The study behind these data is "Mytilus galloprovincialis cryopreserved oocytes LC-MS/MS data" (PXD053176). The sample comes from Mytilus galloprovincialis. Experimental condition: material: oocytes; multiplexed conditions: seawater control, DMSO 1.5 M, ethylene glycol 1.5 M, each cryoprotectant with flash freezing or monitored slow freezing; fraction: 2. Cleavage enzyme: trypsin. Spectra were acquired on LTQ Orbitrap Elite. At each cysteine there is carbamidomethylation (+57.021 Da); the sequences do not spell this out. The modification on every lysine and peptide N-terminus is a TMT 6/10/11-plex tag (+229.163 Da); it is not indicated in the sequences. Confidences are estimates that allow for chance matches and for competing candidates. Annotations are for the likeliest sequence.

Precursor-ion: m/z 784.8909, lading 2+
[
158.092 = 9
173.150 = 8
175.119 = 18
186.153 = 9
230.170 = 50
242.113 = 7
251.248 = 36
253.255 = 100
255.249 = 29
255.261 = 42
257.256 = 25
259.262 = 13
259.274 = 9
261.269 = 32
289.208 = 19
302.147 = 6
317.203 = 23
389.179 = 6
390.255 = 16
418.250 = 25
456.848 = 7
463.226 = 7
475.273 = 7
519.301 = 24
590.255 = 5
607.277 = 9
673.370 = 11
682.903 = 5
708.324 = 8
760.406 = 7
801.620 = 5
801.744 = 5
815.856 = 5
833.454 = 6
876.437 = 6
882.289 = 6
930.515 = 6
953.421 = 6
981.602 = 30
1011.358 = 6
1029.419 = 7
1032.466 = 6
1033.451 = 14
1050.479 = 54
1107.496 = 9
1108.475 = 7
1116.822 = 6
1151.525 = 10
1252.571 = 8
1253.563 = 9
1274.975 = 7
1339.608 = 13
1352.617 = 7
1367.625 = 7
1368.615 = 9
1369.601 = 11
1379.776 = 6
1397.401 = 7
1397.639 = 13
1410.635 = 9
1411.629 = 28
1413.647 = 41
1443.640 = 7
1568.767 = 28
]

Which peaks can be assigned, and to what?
{"175.119": "y1", "463.226": "y5", "607.277": "y7", "708.324": "y8", "953.421": "y11", "1050.479": "y12", "1151.525": "y13", "1252.571": "y14", "317.203": "b1", "418.250": "b2", "519.301": "b3", "673.370": "b5", "760.406": "b6", "158.092": "y1-NH3", "302.147": "y3-NH3", "389.179": "y4-NH3", "590.255": "y7-NH3", "1032.466": "y12-H2O", "1033.451": "y12-NH3", "289.208": "a1", "390.255": "a2", "1568.767": "p", "242.113": "internal-PGS", "230.170": "intact tag"}

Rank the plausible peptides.
STTPGSTTGSGSGSR
Est. probability: 99%

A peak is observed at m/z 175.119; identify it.
The ion observed at m/z 175.119 is y1. It represents the last residue (R), charge 1+.

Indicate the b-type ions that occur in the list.
b1, b2, b3, b5 and b6.